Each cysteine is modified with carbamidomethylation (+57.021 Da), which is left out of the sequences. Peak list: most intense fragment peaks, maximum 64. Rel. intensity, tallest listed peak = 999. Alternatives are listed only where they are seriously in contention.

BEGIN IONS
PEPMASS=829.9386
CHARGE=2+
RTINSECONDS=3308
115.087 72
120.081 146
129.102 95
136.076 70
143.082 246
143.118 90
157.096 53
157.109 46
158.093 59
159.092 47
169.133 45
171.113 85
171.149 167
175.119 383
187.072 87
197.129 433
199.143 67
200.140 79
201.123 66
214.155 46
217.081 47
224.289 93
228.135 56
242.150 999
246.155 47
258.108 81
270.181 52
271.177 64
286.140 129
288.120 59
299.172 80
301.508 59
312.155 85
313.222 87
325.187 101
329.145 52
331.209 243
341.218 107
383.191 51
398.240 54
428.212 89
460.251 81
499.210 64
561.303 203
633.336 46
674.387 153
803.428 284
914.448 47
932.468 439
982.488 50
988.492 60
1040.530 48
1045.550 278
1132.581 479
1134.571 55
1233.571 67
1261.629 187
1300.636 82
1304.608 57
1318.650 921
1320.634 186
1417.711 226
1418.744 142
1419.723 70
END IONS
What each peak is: 175.119: y1 +R, 331.209: y3 +GV, 460.251: y4 +E, 561.303: y5 +T, 674.387: y6 +L, 803.428: y7 +E, 932.468: y8 +E, 1045.550: y9 +L, 1132.581: y10 +S, 1261.629: y11 +E, 1318.650: y12 +G, 1417.711: y13 +V, 143.082: b2 +AA, 242.150: b3 +V, 341.218: b4 +V, 398.240: b5 +G, 157.109: y1-H2O, 158.093: y1-NH3, 914.448: y8-H2O, 1300.636: y12-H2O, 115.087: a2, 214.155: a3, 313.222: a4, 129.102: internal VG-CO, 143.118: internal AV-CO, 157.096: internal VG, 171.113: internal AV, 171.149: internal VV-CO, 199.143: internal VV, 201.123: internal SL, 217.081: internal ES, 270.181: internal AVV, 288.120: internal TEG
Likeliest peptide: AAVVGESLEELTEGVR
ID confidence: 99%
Modified residues: none
Mass error: +6.2 ppm
Share of listed intensity explained: 70%
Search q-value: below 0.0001
Precursor neutral mass: 1657.863 Da
Likely interfering peptide: DAVAAGADEIDMVIDR [z=2] - 187.072: b2, 286.140: b3, 428.212: b5, 633.336: y5, 1233.571: y11, 1304.608: y12

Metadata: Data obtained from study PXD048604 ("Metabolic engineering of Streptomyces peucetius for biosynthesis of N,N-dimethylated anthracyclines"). The biological material was derived from Streptomyces peucetius subsp. caesius. Digest: trypsin. Acquisition: HCD on Q Exactive HF.